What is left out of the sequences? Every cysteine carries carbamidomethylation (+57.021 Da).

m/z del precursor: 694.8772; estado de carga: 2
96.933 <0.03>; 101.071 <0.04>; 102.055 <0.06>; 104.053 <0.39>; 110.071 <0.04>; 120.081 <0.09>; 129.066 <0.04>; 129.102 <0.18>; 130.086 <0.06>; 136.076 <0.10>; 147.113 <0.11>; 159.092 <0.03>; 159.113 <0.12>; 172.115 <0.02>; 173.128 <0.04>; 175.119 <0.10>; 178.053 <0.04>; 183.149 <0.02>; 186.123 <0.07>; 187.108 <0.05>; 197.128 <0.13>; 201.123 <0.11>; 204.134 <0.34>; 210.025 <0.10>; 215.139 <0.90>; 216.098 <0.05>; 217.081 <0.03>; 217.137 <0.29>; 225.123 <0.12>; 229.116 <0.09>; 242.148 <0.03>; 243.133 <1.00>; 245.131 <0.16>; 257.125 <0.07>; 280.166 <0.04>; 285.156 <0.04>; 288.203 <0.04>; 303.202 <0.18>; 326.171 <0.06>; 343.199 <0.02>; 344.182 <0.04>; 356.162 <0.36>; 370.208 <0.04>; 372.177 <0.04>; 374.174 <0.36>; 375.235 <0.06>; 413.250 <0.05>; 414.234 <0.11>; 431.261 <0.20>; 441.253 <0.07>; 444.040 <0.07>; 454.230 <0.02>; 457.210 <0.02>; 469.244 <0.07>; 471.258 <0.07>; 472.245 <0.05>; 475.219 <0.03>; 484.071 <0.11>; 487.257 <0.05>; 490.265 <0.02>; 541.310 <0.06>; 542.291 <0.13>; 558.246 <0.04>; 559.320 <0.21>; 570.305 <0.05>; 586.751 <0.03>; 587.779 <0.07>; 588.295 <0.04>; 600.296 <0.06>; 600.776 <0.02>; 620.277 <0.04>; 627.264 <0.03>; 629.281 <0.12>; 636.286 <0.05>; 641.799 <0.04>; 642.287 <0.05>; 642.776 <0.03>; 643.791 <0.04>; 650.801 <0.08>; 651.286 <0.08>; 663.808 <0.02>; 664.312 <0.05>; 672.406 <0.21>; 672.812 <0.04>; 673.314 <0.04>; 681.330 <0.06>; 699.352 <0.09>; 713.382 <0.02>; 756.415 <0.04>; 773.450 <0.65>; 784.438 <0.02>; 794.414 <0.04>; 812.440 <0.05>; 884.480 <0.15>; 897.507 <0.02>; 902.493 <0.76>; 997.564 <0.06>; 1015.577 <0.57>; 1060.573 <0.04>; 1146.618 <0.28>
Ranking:
- ELMLETLQQVGK, probability 99%
Modified residues: none | Molecular formula: C60H105N15O20S | Error: +1.3 ppm | Explained intensity: 73% | Backbone bonds with an ion: 10 of 11 | Protein match: Msr-110, isoform C (Msr-110, Q8IQ63) | Species: Drosophila melanogaster | Observed mass: 1387.740 Da | Stretches of unproven order: E1-L2
Assigned peaks:
- imm Q, 101.071
- a1, 102.055
- imm M, 104.053
- y1-H2O, 129.102
- y1-NH3, 130.086
- y1, 147.113
- y2-H2O, 186.123
- y2-NH3, 187.108
- y2, 204.134
- a2, 215.139
- int LM-CO, 217.137
- b2-H2O, 225.123
- int LQ, 242.148
- b2, 243.133
- int LM, 245.131
- int QQ, 257.125
- int QVG, 285.156
- y3, 303.202
- int LET-H2O, 326.171
- int TLQ, 343.199
- int LET, 344.182
- b3-H2O, 356.162
- int LQQ, 370.208
- b3, 374.174
- y4-H2O, 413.250
- y4-NH3, 414.234
- y4, 431.261
- b4-H2O, 469.244
- int TLQQ, 471.258
- int MLET, 475.219
- b4, 487.257
- y5-NH3, 542.291
- y5, 559.320
- y6, 672.406
- y7, 773.450
- y8-H2O, 884.480
- y8, 902.493
- y9-H2O, 997.564
- y9, 1015.577
- y10, 1146.618

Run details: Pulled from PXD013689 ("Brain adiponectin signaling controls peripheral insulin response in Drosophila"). Species sampled: Drosophila melanogaster. Sample details: material: whole larvae lysate; extract: anti-Myc immunoprecipitation. Digestion: trypsin. Note that the instrument was Q Exactive.